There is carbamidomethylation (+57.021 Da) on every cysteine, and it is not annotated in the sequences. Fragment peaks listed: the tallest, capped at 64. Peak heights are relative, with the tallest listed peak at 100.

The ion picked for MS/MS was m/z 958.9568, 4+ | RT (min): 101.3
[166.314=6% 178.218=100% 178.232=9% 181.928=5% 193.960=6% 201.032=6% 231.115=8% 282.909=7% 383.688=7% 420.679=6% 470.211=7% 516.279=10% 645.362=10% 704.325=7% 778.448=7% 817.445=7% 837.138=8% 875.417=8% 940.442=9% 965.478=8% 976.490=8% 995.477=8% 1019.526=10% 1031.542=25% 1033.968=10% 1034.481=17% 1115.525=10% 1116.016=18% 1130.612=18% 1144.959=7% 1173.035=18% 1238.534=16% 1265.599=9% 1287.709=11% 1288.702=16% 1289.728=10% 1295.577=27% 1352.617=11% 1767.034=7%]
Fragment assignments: y3 470.211, b9^2 516.279, b7 817.445, b15-17^2 875.417, y7 940.442, b9 1031.542, y16^2 1033.968, y17^2 1115.525, b10 1130.612, y18^2 1173.035, y19^2 1238.534, y10 1265.599, y20^2 1295.577
Suggested sequence: LKAEDFIVDVINMDYGMQEK(+114.04)NPIDHVSFYCK
Match confidence: strong
Chemical formula: C170H258N42O53S3
Precursor mass error: +0.9 ppm
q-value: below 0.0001
Protein match: Deoxynucleoside triphosphate triphosphohydrolase SAMHD1 (SAMHD1, Q9Y3Z3)
Location: 493-523
Species: Homo sapiens
Observed mass: 3831.798 Da
Order taken from the database: L1-I7, V8-D9, G16-N21, P22-D24, H25-F28, Y29-K31

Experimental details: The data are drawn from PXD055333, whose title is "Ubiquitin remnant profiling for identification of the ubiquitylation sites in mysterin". Taxon: Homo sapiens. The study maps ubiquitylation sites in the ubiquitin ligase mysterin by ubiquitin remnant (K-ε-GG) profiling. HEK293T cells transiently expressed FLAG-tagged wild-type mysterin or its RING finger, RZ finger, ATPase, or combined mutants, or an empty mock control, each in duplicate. Sample conditions: strain: HEK293T; material: cells; genotype: mysterin RING finger mutant (H4014N) overexpression; extract: K-ε-GG ubiquitin remnant peptide enrichment. Protein cleavage by trypsin. Recorded with HCD fragmentation (instrument: Orbitrap Fusion Lumos).